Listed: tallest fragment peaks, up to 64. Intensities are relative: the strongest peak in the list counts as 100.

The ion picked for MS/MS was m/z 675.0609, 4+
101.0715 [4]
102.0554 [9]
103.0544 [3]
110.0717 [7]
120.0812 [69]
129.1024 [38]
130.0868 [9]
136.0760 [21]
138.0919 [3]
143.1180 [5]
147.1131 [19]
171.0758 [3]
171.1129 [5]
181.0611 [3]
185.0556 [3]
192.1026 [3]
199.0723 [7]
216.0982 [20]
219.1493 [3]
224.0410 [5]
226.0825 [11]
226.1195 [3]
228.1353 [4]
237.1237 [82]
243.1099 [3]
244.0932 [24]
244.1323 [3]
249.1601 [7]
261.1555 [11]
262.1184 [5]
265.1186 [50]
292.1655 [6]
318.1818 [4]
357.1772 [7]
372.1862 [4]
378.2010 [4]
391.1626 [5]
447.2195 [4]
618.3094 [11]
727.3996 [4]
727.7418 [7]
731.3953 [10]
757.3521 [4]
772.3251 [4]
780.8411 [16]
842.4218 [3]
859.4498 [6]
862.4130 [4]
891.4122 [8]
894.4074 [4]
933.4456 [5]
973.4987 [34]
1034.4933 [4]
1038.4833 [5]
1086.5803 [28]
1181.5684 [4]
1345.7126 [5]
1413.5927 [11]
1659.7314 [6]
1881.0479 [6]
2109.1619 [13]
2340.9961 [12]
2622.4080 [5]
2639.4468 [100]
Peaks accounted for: 147.11 (y1) | 261.16 (y2) | 757.35 (y6) | 894.41 (y7) | 1413.59 (y11) | 780.84 (y12++) | 1659.73 (y13) | 244.09 (b2) | 357.18 (b3) | 891.41 (b7) | 1038.48 (b8) | 129.10 (y1-H2O) | 130.09 (y1-NH3) | 244.13 (y2-NH3) | 372.19 (y3-H2O) | 237.12 (y4-H2O++) | 772.33 (y12-NH3++) | 226.08 (b2-H2O) | 216.10 (a2) | 262.12 (internal FN) | 292.17 (internal YK) | 391.16 (internal NEF) | 102.06 (Imm-E) | 110.07 (Imm-H) | 120.08 (Imm-F) | 136.08 (Imm-Y)
Candidate: NEIYKNEFVFNEFEHHETENK (confidence 0.99)
PTMs: none
Monoisotopic mass: 2696.2143 Da
Error: +0.1 ppm
Intensity explained: 51%
Backbone bonds with an ion: 10 of 20
Taxon: Bacillus subtilis
Neutral mass: 2696.214 Da
Order not fixed by the main ion series: N1-E2, Y4-E7, N11-E14, H16-E19

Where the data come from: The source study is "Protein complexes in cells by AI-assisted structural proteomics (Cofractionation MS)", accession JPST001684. In terms of species, the sample is from Bacillus subtilis subsp. subtilis str. 168. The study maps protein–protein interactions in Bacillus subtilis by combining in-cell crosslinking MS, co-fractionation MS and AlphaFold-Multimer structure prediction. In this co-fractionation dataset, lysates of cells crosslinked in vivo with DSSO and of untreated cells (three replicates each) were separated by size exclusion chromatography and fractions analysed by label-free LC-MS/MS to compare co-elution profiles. Recorded for this sample: strain: 168. Protein cleavage by trypsin. For these measurements the instrument was Q Exactive.